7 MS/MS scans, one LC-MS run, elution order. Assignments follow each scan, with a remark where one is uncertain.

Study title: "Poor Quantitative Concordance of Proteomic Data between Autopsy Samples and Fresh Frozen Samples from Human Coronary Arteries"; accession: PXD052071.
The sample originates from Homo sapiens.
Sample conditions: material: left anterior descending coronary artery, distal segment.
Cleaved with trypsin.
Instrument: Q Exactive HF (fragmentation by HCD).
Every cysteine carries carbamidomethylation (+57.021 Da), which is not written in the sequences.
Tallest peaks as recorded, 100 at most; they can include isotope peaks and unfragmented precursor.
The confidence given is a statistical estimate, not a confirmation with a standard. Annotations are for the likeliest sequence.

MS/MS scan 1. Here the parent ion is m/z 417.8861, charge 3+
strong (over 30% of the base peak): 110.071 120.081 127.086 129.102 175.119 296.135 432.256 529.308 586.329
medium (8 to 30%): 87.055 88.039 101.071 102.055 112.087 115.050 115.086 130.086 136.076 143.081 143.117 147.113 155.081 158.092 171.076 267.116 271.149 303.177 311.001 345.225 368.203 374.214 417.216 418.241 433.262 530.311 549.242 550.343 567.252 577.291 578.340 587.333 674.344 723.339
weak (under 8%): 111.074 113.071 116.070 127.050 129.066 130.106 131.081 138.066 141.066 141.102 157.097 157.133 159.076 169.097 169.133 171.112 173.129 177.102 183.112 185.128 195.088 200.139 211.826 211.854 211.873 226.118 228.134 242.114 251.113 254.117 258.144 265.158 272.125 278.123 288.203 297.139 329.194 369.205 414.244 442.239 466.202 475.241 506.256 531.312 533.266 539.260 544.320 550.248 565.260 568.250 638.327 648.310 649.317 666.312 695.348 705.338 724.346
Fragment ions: 175.119 is y1 | 288.203 is y2 | 345.225 is y3 | 529.308 is y5 | 265.158 is y5 2+ | 586.329 is y6 | 159.076 is b2 | 296.135 is b3 | 466.202 is b5 | 567.252 is b6 | 666.312 is b7 | 723.339 is b8 | 158.092 is y1-NH3 | 141.066 is b2-H2O | 278.123 is b3-H2O | 549.242 is b6-H2O | 648.310 is b7-H2O | 705.338 is b8-H2O | 131.081 is a2 | 539.260 is a6 | 638.327 is a7 | 695.348 is a8 | 242.114 is int(GP[+15.9949]A) | 258.144 is int(GTV) | 272.125 is int(P[+15.9949]GT) | 110.071 is H immonium | 112.087 is R-NH3 immonium | 111.074 is H immonium 13C | 297.139 is b3 13C | 530.311 is y5 13C | 531.312 is y5 13C2 | 550.248 is b6-H2O 13C | 587.333 is y6 13C | 649.317 is b7-H2O 13C | 724.346 is b8 13C
Rank 1: TGHP[+15.9949]GTVGP[+15.9949]AGIR
Match confidence: 0.75

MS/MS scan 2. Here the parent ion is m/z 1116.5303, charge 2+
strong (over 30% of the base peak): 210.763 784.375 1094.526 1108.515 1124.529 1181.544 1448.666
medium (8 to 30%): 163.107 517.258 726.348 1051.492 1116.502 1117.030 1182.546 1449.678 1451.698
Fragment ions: 517.258 is y5 | 784.375 is y8 | 1051.492 is y11 | 1108.515 is y12 | 726.348 is b8 | 1124.529 is b12 | 1181.544 is b13 | 1448.666 is b16 | 1182.546 is b13 13C | 1449.678 is b16 13C
Rank 1: GETGPAGRP[+15.9949]GEVGPP[+15.9949]GPP[+15.9949]GP[+15.9949]AGEK
Match confidence: 0.35

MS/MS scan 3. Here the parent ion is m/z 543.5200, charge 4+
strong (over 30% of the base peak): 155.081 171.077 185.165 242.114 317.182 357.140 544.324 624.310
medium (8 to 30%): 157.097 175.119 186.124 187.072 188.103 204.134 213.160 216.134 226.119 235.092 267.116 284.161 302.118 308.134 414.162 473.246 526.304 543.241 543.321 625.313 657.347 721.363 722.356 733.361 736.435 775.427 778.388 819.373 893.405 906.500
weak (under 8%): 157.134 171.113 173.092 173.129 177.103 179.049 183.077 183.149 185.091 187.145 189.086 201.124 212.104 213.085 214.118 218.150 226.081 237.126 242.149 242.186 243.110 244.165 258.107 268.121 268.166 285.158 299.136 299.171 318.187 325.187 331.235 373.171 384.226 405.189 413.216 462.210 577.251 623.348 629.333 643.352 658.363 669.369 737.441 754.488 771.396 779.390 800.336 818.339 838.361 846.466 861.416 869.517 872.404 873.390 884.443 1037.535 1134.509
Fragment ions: 204.134 is y2 | 317.182 is y3 | 624.310 is y6 | 721.363 is y7 | 778.388 is y8 | 893.405 is y9 | 1134.509 is y12 | 155.081 is b2 | 268.166 is b3 | 325.187 is b4 | 623.348 is b7 | 736.435 is b8 | 906.500 is b10 | 1037.535 is b11 | 186.124 is y2-H2O | 299.171 is y3-H2O | 242.114 is int(P[+15.9949]GA) | 284.161 is int(P[+15.9949]GL) | 302.118 is int(P[+15.9949]GM) | 308.134 is int(P[+15.9949]GH) | 357.140 is int(P[+15.9949]GAD) | 405.189 is int(PP[+15.9949]GH) | 414.162 is int(P[+15.9949]GADG) | 318.187 is y3 13C | 625.313 is y6 13C | 737.441 is b8 13C | 779.390 is y8 13C
Rank 1: GPLGKP[+15.9949]GLP[+15.9949]GMP[+15.9949]GADGPP[+15.9949]GHP[+15.9949]GK
Match confidence: 0.70

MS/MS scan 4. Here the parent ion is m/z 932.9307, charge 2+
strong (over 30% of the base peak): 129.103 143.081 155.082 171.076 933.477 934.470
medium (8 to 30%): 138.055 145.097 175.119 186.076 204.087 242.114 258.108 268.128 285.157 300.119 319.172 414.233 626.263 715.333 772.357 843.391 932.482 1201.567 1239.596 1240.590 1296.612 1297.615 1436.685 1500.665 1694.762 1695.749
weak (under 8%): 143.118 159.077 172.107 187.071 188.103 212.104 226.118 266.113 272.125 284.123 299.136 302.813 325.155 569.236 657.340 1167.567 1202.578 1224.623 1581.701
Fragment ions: 175.119 is y1 | 319.172 is y3 | 715.333 is y7 | 772.357 is y8 | 843.391 is y9 | 1239.596 is y13 | 1296.612 is y14 | 1694.762 is y18 | 171.076 is b2 | 284.123 is b3 | 569.236 is b6 | 626.263 is b7 | 266.113 is b3-H2O | 143.081 is a2 | 155.082 is int(GP) | 159.077 is int(GE-CO) | 187.071 is int(GE) | 226.118 is int(AGP) | 268.128 is int(P[+15.9949]GP) | 300.119 is int(P[+15.9949]GE) | 1240.590 is y13 13C | 1297.615 is y14 13C
Rank 1: GP[+15.9949]P[+15.9949]GPMGP[+15.9949]P[+15.9949]GLAGPP[+15.9949]GESGR
Match confidence: 0.30
Other possibilities: GPP[+15.9949]GPM[+15.9949]GP[+15.9949]P[+15.9949]GLAGPP[+15.9949]GESGR (0.20); GPP[+15.9949]GP[+15.9949]MGP[+15.9949]P[+15.9949]GLAGPP[+15.9949]GESGR (0.10); GP[+15.9949]PGPM[+15.9949]GP[+15.9949]P[+15.9949]GLAGPP[+15.9949]GESGR (0.05)
These differ only in where the modification sits.

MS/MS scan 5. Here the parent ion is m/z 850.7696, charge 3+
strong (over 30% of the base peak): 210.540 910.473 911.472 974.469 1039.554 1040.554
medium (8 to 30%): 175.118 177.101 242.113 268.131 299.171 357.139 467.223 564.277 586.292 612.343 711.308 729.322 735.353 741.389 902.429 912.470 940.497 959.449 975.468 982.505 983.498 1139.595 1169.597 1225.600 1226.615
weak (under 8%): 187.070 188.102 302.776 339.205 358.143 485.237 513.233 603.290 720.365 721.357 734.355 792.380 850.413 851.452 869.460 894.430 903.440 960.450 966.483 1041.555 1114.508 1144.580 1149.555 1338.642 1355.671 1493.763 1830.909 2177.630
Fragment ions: 175.118 is y1 | 612.343 is y6 | 741.389 is y7 | 1039.554 is y10 | 1225.600 is y12 | 1830.909 is y19 | 720.365 is b9 | 1493.763 is b18-H2O | 242.113 is int(GAP[+15.9949]) | 268.131 is int(GPP[+15.9949]) | 299.171 is int(P[+15.9949]GK) | 357.139 is int(GEP[+15.9949]G) | 467.223 is int(P[+15.9949]GPAGA) | 485.237 is int(P[+15.9949]GKEG) | 358.143 is int(GEP[+15.9949]G) 13C | 1040.554 is y10 13C | 1041.555 is y10 13C2
Rank 1: VGPP[+15.9949]GPAGAP[+15.9949]GPAGPLGEP[+15.9949]GKEGPP[+15.9949]GLR
Match confidence: 0.30

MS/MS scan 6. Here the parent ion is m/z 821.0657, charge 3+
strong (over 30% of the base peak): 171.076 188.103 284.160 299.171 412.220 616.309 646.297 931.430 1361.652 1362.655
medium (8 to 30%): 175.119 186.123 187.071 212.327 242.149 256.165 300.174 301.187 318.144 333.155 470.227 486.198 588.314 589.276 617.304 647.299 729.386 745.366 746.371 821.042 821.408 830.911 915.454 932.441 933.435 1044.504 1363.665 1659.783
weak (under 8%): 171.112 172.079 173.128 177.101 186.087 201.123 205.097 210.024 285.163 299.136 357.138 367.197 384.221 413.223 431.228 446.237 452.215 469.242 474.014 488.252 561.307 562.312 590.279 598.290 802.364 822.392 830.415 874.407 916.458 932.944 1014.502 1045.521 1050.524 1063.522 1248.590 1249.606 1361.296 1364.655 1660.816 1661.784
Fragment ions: 175.119 is y1 | 589.276 is y5 | 646.297 is y6 | 745.366 is y7 | 874.407 is y8 | 931.430 is y9 | 1044.504 is y10 | 1248.590 is y12 | 1361.652 is y13 | 1659.783 is y16 | 830.415 is y16 2+ | 187.071 is b2 | 357.138 is b4 | 470.227 is b5 | 598.290 is b6 | 802.364 is b8 | 452.215 is b5-H2O | 284.160 is int(P[+15.9949]GL) | 299.171 is int(GLQ) | 318.144 is int(GFP[+15.9949]) | 333.155 is int(QGF) | 412.220 is int(P[+15.9949]GLQ) | 431.228 is int(P[+15.9949]GFL) | 446.237 is int(LQGF) | 469.242 is int(P[+15.9949]GLQG) | 488.252 is int(P[+15.9949]GFLG) | 616.309 is int(P[+15.9949]GLQGF) | 285.163 is int(P[+15.9949]GL) 13C | 300.174 is int(GLQ) 13C | 413.223 is int(P[+15.9949]GLQ) 13C | 590.279 is y5 13C | 647.299 is y6 13C | 746.371 is y7 13C | 932.441 is y9 13C | 1362.655 is y13 13C | 1363.665 is y13 13C2
Rank 1: GEP[+15.9949]GLQGFP[+15.9949]GKP[+15.9949]GFLGEVGP[+15.9949]P[+15.9949]GMR
Match confidence: 0.40
Other possibilities: GEP[+15.9949]GLQGFP[+15.9949]GKP[+15.9949]GFLGEVGPP[+15.9949]GM[+15.9949]R (0.35)
These differ only in where the modification sits.

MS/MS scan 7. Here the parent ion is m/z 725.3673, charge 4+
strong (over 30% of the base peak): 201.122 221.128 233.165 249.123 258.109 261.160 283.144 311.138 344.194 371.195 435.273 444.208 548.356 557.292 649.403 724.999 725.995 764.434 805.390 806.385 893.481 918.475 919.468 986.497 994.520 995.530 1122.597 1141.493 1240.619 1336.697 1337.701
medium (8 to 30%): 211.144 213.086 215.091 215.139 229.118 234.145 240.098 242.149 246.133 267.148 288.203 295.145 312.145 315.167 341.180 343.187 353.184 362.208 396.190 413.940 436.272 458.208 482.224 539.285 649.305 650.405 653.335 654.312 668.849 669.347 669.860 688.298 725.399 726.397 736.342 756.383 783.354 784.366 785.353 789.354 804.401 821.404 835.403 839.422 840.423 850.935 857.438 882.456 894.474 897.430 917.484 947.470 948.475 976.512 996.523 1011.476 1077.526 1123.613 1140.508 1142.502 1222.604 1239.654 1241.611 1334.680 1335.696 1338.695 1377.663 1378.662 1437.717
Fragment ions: 288.203 is y2 | 435.273 is y3 | 548.356 is y4 | 649.403 is y5 | 764.434 is y6 | 893.481 is y7 | 994.520 is y8 | 1334.680 is y11 | 315.167 is b3 | 444.208 is b4 | 557.292 is b5 | 756.383 is b7 | 857.438 is b8 | 976.512 is y8-H2O | 539.285 is b5-H2O | 839.422 is b8-H2O | 986.497 is b9-H2O | 1222.604 is b21-H2O 2+ | 341.180 is int(PN[+0.9840]K) | 344.194 is int(TIF-H2O) | 353.184 is int(QEI-H2O) | 362.208 is int(TIF) | 371.195 is int(QEI) | 396.190 is int(TFF) | 458.208 is int(FFY) | 650.405 is y5 13C | 840.423 is b8-H2O 13C | 995.530 is y8 13C
Rank 1: SVQEIQATFFYFTPN[+0.9840]KTEDTIFLR via the M+2 peak
Match confidence: 0.90
Modifications: deamidation on N15
Formula: C135H198N30O41
Theoretical neutral mass: 2895.4331 Da
Bond coverage: 13 of 23
Order not fixed by the main ion series: S1-Q3, Q6-A7, F9-T13, P14-K16, L23-R24